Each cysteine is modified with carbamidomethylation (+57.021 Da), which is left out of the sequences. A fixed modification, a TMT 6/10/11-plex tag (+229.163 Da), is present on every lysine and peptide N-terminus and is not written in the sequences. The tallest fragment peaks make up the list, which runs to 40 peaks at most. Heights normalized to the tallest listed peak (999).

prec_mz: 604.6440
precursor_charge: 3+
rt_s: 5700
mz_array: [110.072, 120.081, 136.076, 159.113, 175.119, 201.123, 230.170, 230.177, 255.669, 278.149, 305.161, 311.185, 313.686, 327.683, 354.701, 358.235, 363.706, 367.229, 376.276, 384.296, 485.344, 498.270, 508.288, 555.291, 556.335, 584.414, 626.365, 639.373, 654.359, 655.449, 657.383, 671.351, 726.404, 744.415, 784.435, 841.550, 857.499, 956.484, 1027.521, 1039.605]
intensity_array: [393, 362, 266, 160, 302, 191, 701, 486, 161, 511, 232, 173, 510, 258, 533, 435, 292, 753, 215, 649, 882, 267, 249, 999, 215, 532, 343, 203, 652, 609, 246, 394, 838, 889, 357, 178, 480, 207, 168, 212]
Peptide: HMGVMAGDIYSVFR - secure, 99%
Modifications: only the fixed ones
Elemental formula: C78[13C]4H127N20[15N]O21S2
Calculated monoisotopic mass: 1810.9061 Da
Precursor mass error: +2.2 ppm
Cleavages seen: 10 of 13
Measured neutral mass: 1810.910 Da
Stretches of unproven order: G7-D8, S11-F13
Peak assignments:
- y1, 175.119
- y4, 508.288
- y5, 671.351
- y6, 784.435
- y8, 956.484
- y9, 1027.521
- b1, 367.229
- b2, 498.270
- b3, 555.291
- b3^2+, 278.149
- b4, 654.359
- b4^2+, 327.683
- y2-17, 305.161
- a4, 626.365
- imm H, 110.072
- imm F, 120.081
- imm Y, 136.076
- whole tag, 230.170

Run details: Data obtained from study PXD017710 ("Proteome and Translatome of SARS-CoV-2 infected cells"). The sample was prepared from Homo sapiens. The sample: run type: fraction series; material: cells; fraction: 7. The protease used was trypsin. Acquired on Q Exactive HF with HCD.